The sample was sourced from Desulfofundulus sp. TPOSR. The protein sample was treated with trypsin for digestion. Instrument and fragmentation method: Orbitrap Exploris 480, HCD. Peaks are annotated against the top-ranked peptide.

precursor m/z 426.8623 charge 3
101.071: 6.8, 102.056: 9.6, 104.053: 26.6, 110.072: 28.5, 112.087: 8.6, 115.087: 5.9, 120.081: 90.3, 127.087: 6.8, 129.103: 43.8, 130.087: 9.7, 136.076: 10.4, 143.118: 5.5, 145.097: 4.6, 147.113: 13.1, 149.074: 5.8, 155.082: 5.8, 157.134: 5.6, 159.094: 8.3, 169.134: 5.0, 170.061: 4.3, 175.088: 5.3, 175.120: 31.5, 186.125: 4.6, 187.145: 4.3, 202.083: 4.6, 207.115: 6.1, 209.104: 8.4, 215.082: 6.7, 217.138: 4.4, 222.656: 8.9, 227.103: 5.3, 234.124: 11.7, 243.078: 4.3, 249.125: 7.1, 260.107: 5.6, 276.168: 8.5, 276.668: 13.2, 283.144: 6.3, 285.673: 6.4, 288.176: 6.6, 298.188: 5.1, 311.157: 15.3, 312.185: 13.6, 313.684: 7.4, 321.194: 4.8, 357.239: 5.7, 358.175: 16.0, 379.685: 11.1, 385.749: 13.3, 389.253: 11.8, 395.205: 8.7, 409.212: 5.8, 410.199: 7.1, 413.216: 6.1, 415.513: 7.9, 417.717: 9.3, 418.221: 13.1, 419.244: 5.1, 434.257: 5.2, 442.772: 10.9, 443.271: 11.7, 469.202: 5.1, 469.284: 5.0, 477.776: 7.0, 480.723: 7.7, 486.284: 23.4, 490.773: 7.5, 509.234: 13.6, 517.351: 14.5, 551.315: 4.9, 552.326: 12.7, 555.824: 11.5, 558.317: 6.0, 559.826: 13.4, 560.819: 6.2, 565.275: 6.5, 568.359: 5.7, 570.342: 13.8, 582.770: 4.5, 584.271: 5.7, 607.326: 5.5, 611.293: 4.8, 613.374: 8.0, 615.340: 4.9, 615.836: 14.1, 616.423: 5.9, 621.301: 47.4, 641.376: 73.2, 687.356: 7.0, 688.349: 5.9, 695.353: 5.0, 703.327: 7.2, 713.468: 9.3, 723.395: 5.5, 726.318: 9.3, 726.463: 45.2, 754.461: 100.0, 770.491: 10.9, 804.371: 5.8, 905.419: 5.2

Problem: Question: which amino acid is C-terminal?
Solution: Arginine, R.

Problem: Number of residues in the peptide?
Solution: The peptide is 11 residues long.

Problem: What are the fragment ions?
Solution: 102.056: Imm-E, 104.053: Imm-M, 110.072: Imm-H, 112.087: Imm-R-NH3, 120.081: Imm-F, 136.076: Imm-Y, 175.120: y1, 234.124: a2, 260.107: GMA internal, 311.157: y5^2, 379.685: y6^2, 395.205: y3, 480.723: y8^2, 509.234: y9^2, 582.770: y10^2, 621.301: y5

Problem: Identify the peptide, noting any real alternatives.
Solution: NFGMAHPEGYR
Probability: 99%

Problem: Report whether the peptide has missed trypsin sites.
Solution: No, none.

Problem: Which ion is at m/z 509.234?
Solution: At m/z 509.234: y9^2, corresponding to the last 9 residues (GMAHPEGYR), charge 2+.

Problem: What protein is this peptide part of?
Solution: Acetyl-coenzyme A carboxylase carboxyl transferase subunit alpha (accA, A0A6N7IPX2, Desulfofundulus thermobenzoicus), residues 125 to 135 (shared; other genes: 1).